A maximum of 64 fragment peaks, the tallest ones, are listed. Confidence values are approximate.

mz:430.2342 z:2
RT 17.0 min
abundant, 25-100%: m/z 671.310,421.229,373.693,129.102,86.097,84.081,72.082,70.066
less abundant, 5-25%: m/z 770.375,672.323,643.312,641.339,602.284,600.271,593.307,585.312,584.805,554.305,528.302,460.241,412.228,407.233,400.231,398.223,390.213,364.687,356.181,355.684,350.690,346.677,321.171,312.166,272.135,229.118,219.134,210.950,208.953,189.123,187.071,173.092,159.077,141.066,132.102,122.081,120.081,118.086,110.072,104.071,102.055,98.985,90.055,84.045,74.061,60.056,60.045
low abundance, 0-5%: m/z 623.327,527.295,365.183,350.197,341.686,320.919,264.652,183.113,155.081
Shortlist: {"RDKPGSSL": "98%"}
Mods: none | Chemical formula: C35H62N12O13 | Bonds covered: 5 of 7 | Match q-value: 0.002 | Precursor neutral mass: 858.454 Da | Residues whose order the peaks leave open: R1-D2, P4-G5
Fragment matches: 60.045 -> immonium S, 70.066 -> immonium P, 84.081 -> immonium K-NH3, 86.097 -> immonium L/I, 132.102 -> y1, 219.134 -> y2, 272.135 -> b2, 312.166 -> b6-H2O²⁺, 321.171 -> b6²⁺, 355.684 -> b7-H2O²⁺, 364.687 -> b7²⁺, 400.231 -> b3, 421.229 -> prec-H2O²⁺, 460.241 -> y5, 554.305 -> b5, 623.327 -> b6-H2O, 641.339 -> b6

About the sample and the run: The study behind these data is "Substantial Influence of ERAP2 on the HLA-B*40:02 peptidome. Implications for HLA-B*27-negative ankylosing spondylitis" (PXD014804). The sample under study is from Homo sapiens. Experimental condition: strain: HMy2.C1R transfected with HLA-B*40:02; material: B lymphoblastoid cells; extract: HLA class I-bound peptides (W6/32 immunoaffinity, acid elution). The analysis was done without digesting the sample with a protease. The instrument in this experiment was Q Exactive; ions were fragmented by HCD.